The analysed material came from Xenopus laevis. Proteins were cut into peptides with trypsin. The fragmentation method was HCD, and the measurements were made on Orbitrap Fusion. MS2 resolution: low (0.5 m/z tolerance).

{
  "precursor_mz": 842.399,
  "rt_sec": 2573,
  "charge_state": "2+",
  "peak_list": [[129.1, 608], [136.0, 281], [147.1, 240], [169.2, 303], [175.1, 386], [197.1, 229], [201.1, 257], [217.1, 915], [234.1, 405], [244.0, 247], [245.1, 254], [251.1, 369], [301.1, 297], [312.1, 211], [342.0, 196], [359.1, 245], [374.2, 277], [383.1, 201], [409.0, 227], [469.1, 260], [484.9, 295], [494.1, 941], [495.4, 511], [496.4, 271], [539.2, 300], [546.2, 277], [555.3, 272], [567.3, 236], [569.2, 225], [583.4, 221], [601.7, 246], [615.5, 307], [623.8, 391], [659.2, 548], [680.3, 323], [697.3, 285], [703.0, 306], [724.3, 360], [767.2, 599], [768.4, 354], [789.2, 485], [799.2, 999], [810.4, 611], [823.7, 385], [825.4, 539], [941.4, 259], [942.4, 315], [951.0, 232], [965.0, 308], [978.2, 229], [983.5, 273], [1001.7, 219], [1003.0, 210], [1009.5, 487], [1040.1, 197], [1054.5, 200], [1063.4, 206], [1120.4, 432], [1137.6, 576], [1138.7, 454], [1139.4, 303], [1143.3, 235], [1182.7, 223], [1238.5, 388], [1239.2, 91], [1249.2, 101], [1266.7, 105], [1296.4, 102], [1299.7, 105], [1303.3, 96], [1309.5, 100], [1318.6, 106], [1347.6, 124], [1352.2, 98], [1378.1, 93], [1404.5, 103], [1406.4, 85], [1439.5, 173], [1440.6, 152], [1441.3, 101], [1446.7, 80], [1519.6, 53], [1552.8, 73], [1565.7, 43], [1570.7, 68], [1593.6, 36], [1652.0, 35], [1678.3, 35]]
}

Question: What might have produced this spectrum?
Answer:
1. MLNSTQLESGEPYSK | firm

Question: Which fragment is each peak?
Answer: 129.1 = y1-H2O, 136.0 = imm. Y, 147.1 = y1, 217.1 = a2, 234.1 = y2, 245.1 = b2, 342.0 = b3-NH3, 359.1 = b3, 494.1 = y4, 569.2 = y10++, 680.3 = y6, 767.2 = y7, 768.4 = y7 13C, 1009.5 = y9, 1137.6 = y10, 1138.7 = y10 13C, 1238.5 = y11, 1439.5 = y13, 1440.6 = y13 13C, 1519.6 = b14-H2O, 1552.8 = y14

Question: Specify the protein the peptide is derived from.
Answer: LOC398381 protein (znf217.L, Q6INT2), residues 872 to 886; the same sequence is also encoded elsewhere (other genes: 2).